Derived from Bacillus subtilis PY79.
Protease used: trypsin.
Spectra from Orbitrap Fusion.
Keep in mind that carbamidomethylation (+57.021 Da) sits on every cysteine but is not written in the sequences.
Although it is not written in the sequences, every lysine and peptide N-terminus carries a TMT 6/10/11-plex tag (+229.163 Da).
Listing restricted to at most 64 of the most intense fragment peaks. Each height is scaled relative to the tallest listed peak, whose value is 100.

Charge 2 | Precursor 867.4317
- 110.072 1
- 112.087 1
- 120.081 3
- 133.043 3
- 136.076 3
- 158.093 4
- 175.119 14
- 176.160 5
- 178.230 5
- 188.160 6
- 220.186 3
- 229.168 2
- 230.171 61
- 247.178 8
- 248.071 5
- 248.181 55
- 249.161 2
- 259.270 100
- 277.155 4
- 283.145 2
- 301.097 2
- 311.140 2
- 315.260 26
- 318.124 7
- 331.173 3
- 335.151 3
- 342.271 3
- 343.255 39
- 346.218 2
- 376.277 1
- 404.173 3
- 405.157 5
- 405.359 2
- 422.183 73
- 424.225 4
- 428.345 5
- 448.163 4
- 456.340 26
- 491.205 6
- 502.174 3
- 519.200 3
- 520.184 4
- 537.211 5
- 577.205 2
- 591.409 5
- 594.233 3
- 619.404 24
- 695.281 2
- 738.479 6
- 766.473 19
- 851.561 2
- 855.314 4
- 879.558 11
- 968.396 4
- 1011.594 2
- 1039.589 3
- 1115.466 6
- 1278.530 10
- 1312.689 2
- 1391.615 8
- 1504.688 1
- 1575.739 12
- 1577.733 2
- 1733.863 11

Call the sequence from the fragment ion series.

Precursor: m/z 867.4317; charge: 2+; neutral mass: 1732.849 Da.

y series, C-terminal residue first, counted from water plus a proton (19.018):
y1 175.119: +156.101 = R
y2 335.151: +160.032 = C(+57.02)
y3 422.183: +87.032 = S
y4 537.211: +115.028 = a gap consistent with D
y5 594.233: +57.022 = G
y6 695.281: +101.048 = T
y7 855.314: +160.033 = C(+57.02)
y8 968.396: +113.082 = L/I
y9 1115.466: +147.070 = F
y10 1278.530: +163.064 = Y
y11 1391.615: +113.085 = L/I
Between the last y ion and the whole peptide (MH+): 342.24 = L/I with the terminal +229.16

Reading the b ions from the N-terminus, with a proton (1.007) as the start:
b1 343.255: +342.248 = L/I with the terminal +229.16
b2 456.340: +113.085 = L/I
b3 619.404: +163.064 = Y
b4 766.473: +147.069 = F
b5 879.558: +113.085 = L/I
b6 1039.589: +160.031 = C(+57.02)
b 1312.689: +273.100 = perhaps C(+57.02) + L/I, or S + W (order unknown)
Between the last b ion and the whole peptide (MH+ - H2O): 403.16 = residues left unassigned

That gives LLYFLCTG[gap 115.028]SCR; these steps do not settle the rest. L stands for leucine or isoleucine, which have the same mass.

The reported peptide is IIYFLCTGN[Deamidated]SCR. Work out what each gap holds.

Gap 115.028 -> N[Deamidated] (115.027)
Total: 1732.848 Da calculated, 1732.849 Da from the precursor.

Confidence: 0.99
Peak labels: 112.087 imm(R-NH3); 120.081 imm(F); 133.043 imm(C(cam)); 136.076 imm(Y); 158.093 y1-NH3; 175.119 y1; 230.171 intact tag; 248.071 int. SC; 249.161 int. IY-CO; 277.155 int. IY; 283.145 int. YF-CO; 311.140 int. YF; 315.260 a1; 318.124 y2-NH3; 335.151 y2; 343.255 b1; 404.173 y3-H2O; 405.157 y3-NH3; 422.183 y3; 424.225 int. IYF; 428.345 a2; 456.340 b2; 519.200 y4-H2O; 520.184 y4-NH3; 537.211 y4; 577.205 y5-NH3; 591.409 a3; 594.233 y5; 619.404 b3; 695.281 y6; 738.479 a4; 766.473 b4; 851.561 a5; 855.314 y7; 879.558 b5; 968.396 y8; 1011.594 a6; 1039.589 b6; 1115.466 y9; 1278.530 y10; 1312.689 b9; 1391.615 y11; 1733.863 precursor